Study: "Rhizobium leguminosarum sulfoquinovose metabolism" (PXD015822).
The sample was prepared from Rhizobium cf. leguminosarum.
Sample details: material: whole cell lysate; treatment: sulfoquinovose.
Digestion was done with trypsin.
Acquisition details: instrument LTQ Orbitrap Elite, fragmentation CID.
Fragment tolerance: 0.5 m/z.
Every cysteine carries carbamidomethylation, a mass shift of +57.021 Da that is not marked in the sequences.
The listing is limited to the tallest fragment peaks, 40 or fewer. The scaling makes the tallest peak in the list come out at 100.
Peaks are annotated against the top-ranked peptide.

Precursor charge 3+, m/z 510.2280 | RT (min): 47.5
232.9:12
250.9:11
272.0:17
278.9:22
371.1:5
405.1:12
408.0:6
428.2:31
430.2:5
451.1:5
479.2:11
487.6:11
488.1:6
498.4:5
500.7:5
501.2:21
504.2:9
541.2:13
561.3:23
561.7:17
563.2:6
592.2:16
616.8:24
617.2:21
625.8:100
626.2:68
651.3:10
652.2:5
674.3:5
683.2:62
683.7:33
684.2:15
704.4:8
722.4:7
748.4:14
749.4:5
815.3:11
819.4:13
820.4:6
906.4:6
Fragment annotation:
405.1: y3
504.2: y4
651.3: y5
722.4: y6
430.2: y7^2+
487.6: y8^2+
561.3: y9^2+
625.8: y10^2+
683.2: y11^2+
278.9: b2
408.0: b3
616.8: y10-H2O^2+
674.3: y11-H2O^2+
Best match: YDEFDHAFVTER
ID confidence: very strong, 99%
Not ruled out: none
Elemental formula: C69H93N17O23 | Calculated monoisotopic mass: 1527.6630 Da | Error: -0.6 ppm | Explained intensity: 43% | Precursor neutral mass: 1527.662 Da